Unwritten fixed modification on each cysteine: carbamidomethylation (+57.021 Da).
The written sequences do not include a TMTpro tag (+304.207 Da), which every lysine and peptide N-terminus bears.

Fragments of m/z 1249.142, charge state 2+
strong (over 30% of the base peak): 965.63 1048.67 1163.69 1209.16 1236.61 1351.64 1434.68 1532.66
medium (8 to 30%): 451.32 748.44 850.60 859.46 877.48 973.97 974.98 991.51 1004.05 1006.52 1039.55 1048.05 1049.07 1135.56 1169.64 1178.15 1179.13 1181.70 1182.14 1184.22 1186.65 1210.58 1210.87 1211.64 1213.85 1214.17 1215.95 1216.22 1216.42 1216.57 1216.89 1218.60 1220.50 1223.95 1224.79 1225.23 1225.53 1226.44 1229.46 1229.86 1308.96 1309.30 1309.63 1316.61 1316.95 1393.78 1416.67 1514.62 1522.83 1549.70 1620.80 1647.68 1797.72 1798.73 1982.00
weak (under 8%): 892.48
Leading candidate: LKDT[Phospho]DTEEELIEAFR (confidence 0.75); else LKDTDT[Phospho]EEELIEAFR (confidence 0.25)
The fragments leave the site open.
Peak annotations (first sequence): 748.44: y(6), 877.48: y(7), 1006.52: y(8), 1135.56: y(9), 1236.61: y(10), 1351.64: y(11), 1532.66: y(12), 1647.68: y(13), 850.60: b(2), 965.63: b(3), 1620.80: b(8), 859.46: y(7)-H2O, 1218.60: y(10)-H2O, 1434.68: y(12)-H3PO4, 1549.70: y(13)-H3PO4, 1982.00: y(14)-H3PO4, 991.51: y(14)-H3PO4 2+, 1048.67: b(4)-H3PO4, 1163.69: b(5)-H3PO4, 1393.78: b(7)-H3PO4, 1522.83: b(8)-H3PO4, 1004.05: b(12)-H3PO4 2+, 1039.55: b(13)-H3PO4 2+

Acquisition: In terms of species, the sample is from Plasmodium falciparum 3D7. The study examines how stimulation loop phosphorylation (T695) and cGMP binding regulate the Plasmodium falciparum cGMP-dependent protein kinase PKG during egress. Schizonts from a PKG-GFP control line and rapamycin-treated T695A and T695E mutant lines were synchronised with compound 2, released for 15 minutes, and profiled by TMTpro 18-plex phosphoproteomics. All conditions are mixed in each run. The sample: strain: 3D7; material: schizonts; treatment: compound 2 for 2 h then washout for 15 min; extract: phosphopeptides (SMOAC TiO2 and Fe-NTA), high pH reversed-phase fraction; tmt mix: PKG-GFP control, pkg T695A and pkg T695E lines (rapamycin treated), 3 biological x 2 technical replicates; fraction: 4. The proteins had been digested by trypsin. Mass spectrometer Orbitrap Eclipse, fragmentation CID.